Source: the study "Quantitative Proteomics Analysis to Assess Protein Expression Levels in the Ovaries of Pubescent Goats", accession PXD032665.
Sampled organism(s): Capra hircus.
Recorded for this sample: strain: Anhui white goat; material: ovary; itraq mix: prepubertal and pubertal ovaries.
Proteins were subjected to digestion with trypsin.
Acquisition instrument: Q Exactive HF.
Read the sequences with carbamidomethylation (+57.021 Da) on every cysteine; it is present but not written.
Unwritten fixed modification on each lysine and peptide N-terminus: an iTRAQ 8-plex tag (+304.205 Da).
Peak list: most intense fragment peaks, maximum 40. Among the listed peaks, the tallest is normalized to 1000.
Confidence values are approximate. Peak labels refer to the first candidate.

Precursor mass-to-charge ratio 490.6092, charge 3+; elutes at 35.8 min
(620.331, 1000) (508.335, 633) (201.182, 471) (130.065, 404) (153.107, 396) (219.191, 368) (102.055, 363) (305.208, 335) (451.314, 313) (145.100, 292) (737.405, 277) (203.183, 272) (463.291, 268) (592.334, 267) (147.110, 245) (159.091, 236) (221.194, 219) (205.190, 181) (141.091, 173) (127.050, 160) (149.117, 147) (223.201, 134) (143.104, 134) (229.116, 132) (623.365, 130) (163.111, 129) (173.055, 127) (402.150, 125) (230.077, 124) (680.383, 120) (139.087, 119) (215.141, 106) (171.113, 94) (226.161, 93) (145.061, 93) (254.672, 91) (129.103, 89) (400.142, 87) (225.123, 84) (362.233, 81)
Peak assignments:
102.055,Imm-E
159.091,Imm-W
226.161,y1++
230.077,int GGD
254.672,y2++
305.208,intact tag
451.314,y1
463.291,a1
508.335,y2
592.334,a2
620.331,b2
623.365,y3
680.383,y4
737.405,y5
Putative peptide: WELGGDGK
Est. probability: 99%
Alternatives: n/a
Mods: only the fixed ones
Calculated monoisotopic mass: 1468.8136 Da
Error: -5.3 ppm
Explained intensity: 47%
Cleavages seen: 6 of 7